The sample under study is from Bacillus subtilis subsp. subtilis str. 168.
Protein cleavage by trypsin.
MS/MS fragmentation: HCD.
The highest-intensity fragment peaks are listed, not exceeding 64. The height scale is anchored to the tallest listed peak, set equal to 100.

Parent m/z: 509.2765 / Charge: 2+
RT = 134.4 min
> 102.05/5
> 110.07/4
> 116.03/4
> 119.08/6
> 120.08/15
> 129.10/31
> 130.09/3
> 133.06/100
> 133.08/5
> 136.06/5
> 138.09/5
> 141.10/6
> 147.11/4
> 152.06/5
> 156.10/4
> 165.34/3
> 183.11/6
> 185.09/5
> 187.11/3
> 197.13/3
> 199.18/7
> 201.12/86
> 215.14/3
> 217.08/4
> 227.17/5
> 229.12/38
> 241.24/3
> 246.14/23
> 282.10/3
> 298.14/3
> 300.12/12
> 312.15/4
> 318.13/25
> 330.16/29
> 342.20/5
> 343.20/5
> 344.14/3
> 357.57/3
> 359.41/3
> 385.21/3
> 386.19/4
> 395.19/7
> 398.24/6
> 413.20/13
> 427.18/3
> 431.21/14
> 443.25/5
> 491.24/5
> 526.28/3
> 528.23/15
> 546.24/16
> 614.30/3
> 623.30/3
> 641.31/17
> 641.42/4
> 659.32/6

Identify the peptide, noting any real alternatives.
DLTTDLIIN
Posterior probability: 99%
Not ruled out: n/a

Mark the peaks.
| m/z | ion |
|---|---|
| 116.03 | y1-NH3 |
| 133.06 | y1 |
| 197.13 | int. LT-H2O |
| 199.18 | int. LI-CO |
| 201.12 | a2 |
| 215.14 | int. LT |
| 217.08 | int. TD |
| 227.17 | int. LI |
| 229.12 | b2 |
| 246.14 | y2 |
| 300.12 | int. TTD-H2O |
| 312.15 | b3-H2O |
| 318.13 | int. TTD |
| 330.16 | b3 |
| 342.20 | y3-NH3 |
| 413.20 | b4-H2O |
| 431.21 | b4 |
| 443.25 | int. TDLI |
| 528.23 | b5-H2O |
| 546.24 | b5 |
| 641.31 | b6-H2O |
| 659.32 | b6 |

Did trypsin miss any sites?
No, none.

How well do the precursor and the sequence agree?
The calculated value is m/z 509.2768, and the resulting error is -0.5 ppm.